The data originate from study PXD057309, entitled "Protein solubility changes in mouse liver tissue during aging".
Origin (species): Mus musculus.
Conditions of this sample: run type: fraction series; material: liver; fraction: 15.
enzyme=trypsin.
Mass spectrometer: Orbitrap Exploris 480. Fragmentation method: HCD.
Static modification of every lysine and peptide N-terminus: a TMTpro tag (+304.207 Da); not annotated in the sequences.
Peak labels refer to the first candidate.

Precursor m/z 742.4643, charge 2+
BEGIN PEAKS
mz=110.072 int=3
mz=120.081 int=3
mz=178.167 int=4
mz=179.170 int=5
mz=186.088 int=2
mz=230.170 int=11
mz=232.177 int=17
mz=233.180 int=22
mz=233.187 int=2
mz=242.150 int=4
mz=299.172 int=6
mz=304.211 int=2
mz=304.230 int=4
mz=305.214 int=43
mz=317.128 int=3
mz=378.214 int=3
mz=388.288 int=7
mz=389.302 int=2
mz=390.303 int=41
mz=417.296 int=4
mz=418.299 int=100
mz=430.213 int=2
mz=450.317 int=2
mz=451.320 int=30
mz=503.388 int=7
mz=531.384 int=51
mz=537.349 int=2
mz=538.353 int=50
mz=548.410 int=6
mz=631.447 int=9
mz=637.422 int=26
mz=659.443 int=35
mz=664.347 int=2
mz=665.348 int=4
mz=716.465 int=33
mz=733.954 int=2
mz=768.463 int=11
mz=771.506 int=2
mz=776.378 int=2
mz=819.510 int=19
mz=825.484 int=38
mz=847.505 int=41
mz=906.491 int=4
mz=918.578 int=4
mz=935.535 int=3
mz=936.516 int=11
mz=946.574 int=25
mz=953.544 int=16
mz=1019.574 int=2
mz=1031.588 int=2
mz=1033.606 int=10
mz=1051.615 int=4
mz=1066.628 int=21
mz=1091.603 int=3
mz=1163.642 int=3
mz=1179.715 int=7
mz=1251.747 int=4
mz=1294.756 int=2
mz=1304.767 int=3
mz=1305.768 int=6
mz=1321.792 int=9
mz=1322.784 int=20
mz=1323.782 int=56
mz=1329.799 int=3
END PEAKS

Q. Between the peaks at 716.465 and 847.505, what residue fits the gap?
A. The observed gap, 131.040, agrees with the residue mass of methionine (M), 131.040.

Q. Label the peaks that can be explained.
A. 451.320 -> y1 +K | 538.353 -> y2 +S | 637.422 -> y3 +V | 768.463 -> y4 +M | 825.484 -> y5 +G | 953.544 -> y6 +Q | 1066.628 -> y7 +L | 418.299 -> b1 +L | 531.384 -> b2 +L | 659.443 -> b3 +Q | 716.465 -> b4 +G | 847.505 -> b5 +M | 946.574 -> b6 +V | 1033.606 -> b7 +S | 935.535 -> y6-18 | 936.516 -> y6-17 | 390.303 -> a1 | 503.388 -> a2 | 631.447 -> a3 | 819.510 -> a5 | 918.578 -> a6 | 733.954 -> precursor-17^2 | 186.088 -> int(QG) | 242.150 -> int(LQ) | 299.172 -> int(LQG) | 317.128 -> int(QGM) | 430.213 -> int(LQGM) | 305.214 -> whole tag

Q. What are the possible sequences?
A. {"LLQGMVSK": "99%"}

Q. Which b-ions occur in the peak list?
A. b1, b2, b3, b4, b5, b6 and b7.

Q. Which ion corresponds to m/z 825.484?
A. The peak at m/z 825.484 is the ion y5, which here means the last 5 residues (GMVSK), charge 1+.

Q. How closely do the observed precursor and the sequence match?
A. Expected m/z 742.4617; deviation +3.5 ppm.

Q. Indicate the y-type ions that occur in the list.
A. y1, y2, y3, y4, y5, y6 and y7.